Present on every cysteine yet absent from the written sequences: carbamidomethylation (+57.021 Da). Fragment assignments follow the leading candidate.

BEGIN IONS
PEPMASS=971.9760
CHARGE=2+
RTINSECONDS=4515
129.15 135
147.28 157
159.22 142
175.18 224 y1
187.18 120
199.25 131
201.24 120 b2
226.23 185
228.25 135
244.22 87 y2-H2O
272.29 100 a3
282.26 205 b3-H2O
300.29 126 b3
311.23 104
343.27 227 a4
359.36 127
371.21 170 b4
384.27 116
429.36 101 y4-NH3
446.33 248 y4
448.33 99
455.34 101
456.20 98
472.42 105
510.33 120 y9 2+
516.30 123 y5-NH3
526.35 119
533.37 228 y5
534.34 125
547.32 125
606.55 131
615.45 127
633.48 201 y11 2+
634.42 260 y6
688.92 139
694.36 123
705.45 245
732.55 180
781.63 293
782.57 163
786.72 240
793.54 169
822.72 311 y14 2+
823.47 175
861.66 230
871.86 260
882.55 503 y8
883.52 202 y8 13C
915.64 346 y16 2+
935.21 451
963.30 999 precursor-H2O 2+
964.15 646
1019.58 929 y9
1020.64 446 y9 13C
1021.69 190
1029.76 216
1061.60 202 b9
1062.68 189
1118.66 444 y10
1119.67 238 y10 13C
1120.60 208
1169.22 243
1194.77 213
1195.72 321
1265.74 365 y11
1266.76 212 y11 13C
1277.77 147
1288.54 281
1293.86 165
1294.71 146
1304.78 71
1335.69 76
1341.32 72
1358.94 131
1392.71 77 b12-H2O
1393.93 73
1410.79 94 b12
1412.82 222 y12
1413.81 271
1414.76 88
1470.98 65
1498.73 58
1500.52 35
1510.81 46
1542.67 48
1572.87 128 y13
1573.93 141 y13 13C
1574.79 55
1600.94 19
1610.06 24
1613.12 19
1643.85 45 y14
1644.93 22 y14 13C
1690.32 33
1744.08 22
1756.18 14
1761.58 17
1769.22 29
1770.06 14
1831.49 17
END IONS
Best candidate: ISVACFFVHTFTSPSSR
Confidence in the match: 0.99
Modifications: only the fixed ones
Precursor error: -1.7 ppm
Explained intensity: 48%
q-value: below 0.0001
Precursor neutral mass: 1941.937 Da
Order taken from the database: T10-F11, P14-S16

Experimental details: Organism(s): Arabidopsis thaliana. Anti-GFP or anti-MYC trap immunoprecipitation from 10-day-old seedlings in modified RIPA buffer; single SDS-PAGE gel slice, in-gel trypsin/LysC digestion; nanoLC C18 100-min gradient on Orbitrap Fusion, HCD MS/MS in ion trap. Conditions of this sample: material: seedlings; time: 10 days old. Digest: trypsin. The instrument used was Orbitrap Fusion. Fragment m/z values are accurate only to about 0.5.